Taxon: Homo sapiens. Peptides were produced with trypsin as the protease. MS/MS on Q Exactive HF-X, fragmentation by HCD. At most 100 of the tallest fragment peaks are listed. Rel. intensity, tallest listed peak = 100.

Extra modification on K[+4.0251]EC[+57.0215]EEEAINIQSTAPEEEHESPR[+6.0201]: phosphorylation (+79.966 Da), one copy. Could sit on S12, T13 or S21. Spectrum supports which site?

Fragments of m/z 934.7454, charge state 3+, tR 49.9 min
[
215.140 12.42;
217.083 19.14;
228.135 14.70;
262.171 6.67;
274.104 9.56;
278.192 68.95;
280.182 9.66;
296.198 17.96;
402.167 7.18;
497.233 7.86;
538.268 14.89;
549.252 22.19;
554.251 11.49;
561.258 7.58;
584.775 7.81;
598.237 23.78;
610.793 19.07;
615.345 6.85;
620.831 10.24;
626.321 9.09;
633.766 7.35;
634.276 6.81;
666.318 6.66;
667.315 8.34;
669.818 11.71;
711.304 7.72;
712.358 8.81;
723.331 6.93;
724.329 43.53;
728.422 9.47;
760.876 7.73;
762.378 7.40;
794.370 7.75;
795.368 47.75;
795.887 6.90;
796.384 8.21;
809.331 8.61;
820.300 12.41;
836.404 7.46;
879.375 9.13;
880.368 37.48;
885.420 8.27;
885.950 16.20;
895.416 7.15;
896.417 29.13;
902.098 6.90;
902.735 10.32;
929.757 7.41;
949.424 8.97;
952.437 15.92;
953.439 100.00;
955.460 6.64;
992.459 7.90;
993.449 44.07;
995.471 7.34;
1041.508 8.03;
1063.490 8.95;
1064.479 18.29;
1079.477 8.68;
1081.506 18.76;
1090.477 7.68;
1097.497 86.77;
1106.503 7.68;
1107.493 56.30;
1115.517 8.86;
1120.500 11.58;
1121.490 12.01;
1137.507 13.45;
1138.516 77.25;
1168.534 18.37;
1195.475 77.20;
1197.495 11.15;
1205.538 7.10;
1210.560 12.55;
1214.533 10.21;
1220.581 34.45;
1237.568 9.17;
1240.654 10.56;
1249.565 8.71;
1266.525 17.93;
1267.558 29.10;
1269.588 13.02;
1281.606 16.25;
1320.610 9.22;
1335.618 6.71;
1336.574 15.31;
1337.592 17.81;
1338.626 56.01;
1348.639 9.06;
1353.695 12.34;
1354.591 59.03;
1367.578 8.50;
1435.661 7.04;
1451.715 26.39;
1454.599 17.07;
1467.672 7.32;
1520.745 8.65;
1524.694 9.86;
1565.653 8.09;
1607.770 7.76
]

So it is S21: K[+4.0251]EC[+57.0215]EEEAINIQSTAPEEEHES[+79.9663]PR[+6.0201]. The fragment evidence, y9++ at 598.237, y9 at 1195.475 and y10 at 1266.525, agrees with S21 but not with T13. Putting the modification on S21 matches y9++ at 598.237, y9 at 1195.475 and y10 at 1266.525; putting it on S12 does not.

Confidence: 0.99
Peak labels:
mz,ion
262.17,b2
278.19,y2
497.23,b8++
549.25,y9-H3PO4++
554.25,b9++
584.78,y10-H3PO4++
598.24,y9++
610.79,b10++
633.77,y10++
666.32,b11-NH3++
711.30,y5
795.37,b14-H2O++
809.33,b6
880.37,b7
902.10,precursor-H3PO4+++
993.45,b8
1090.48,b9-NH3
1097.50,y9-H3PO4
1106.50,b19-NH3++
1107.49,b9
1168.53,y10-H3PO4
1195.48,y9
1220.58,b10
1266.53,y10
1269.59,y11-H3PO4
1348.64,b11
1367.58,y11
1435.66,b12
1454.60,y12
1607.77,b14